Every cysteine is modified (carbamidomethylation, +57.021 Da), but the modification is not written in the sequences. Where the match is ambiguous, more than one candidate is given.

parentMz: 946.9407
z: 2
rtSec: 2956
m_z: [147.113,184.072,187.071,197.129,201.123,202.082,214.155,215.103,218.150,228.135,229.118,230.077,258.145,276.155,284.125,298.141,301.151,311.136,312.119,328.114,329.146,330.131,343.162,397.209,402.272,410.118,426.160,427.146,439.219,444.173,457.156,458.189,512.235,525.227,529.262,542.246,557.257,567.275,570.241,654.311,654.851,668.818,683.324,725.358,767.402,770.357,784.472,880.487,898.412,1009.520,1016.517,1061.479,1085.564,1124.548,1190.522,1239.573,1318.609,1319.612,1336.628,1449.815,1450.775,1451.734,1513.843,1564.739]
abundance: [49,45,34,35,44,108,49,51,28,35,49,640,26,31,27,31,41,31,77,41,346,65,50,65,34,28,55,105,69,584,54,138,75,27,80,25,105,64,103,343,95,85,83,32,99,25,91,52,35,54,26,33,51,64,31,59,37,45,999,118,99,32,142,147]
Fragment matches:
1336.63,y11
230.08,b2
444.17,b4
329.15,b3
654.31,b6
1564.74,y13
202.08,a2
557.26,b5
427.15,b4-NH3
570.24,internal PDDEL
668.82,y11++
683.32,internal PDDELI
529.26,a5
312.12,b3-NH3
439.22,y3
330.13,internal DVD
567.28,y4
1124.55,y9
1239.57,b11
426.16,b4-H2O
1009.52,y8
457.16,internal PDDE
215.10,internal DV
229.12,internal DL
147.11,y1
1319.61,y11-NH3
201.12,internal IS
301.15,a3
328.11,internal PDD
1318.61,y11-H2O
725.36,y12++
311.14,b3-H2O
276.16,y2
258.15,y2-H2O
Putative IDs: {"NDVDLPDDELISQYEK": "99%"}
Modifications: none
Share of listed intensity explained: 74%
Bonds covered: 12 of 15
Source protein: SMI1/KNR4 family protein (GPY51_24140, A0A6L9JR64)
Position in protein: 21-36
Precursor neutral mass: 1891.867 Da
Stretches of unproven order: N1-D2, E9-I11

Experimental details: The biological material was derived from Photorhabdus laumondii. The peptides come from proteins digested with trypsin. The mass spectrometer was Q Exactive.